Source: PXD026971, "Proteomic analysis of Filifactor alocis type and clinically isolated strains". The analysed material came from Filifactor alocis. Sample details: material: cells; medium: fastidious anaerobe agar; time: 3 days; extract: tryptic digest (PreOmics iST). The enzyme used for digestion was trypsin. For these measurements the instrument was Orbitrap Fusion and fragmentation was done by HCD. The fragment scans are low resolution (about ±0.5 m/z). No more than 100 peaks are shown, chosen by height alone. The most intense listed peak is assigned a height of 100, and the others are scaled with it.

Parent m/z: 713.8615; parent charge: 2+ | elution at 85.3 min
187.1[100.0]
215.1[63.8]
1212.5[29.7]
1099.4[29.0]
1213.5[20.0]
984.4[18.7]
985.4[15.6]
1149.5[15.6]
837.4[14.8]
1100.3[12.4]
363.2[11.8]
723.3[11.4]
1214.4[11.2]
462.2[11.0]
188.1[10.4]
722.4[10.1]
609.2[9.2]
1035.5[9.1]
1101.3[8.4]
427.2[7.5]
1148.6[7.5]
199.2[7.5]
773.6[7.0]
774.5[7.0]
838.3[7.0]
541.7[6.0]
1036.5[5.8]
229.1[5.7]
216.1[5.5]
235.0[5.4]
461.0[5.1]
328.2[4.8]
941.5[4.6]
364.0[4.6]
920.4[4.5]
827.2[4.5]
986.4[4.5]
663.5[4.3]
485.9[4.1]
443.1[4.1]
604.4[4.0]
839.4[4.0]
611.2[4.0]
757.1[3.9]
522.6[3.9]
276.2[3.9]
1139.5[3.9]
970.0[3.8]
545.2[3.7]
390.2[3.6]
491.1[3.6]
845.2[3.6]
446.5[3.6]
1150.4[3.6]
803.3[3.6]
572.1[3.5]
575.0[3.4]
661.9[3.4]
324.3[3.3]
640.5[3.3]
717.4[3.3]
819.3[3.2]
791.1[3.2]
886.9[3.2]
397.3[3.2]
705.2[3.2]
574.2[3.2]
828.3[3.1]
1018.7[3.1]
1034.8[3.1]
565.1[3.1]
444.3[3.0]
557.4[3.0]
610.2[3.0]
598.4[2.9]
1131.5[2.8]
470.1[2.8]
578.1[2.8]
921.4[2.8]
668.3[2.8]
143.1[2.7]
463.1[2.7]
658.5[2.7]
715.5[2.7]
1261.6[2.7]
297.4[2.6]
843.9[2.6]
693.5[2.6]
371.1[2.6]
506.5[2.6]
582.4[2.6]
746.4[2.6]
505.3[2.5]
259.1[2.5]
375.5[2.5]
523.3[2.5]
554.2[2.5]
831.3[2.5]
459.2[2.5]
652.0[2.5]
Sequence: TLLDFDLM(ox)VSEK
Estimated confidence: firm
Competing matches: n/a
Mods: oxidation on M8; Calculated monoisotopic mass: 1425.7061 Da; Precursor mass error: +1.6 ppm; Cleavages seen: 9 of 11; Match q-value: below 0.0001; Protein: phosphoserine phosphatase (HMPREF0389_01116, D6GQY8); Protein's organism: Filifactor alocis; Observed mass: 1425.708 Da
Labelled peaks: 276.2 [y2], 363.2 [y3], 462.2 [y4], 609.2 [y5], 722.4 [y6], 837.4 [y7], 984.4 [y8], 1099.4 [y9], 1212.5 [y10], 215.1 [b2], 328.2 [b3], 259.1 [y2-NH3], 187.1 [a2], 463.1 [y4 isotope], 610.2 [y5 isotope], 838.3 [y7 isotope], 1100.3 [y9 isotope], 1213.5 [y10 isotope]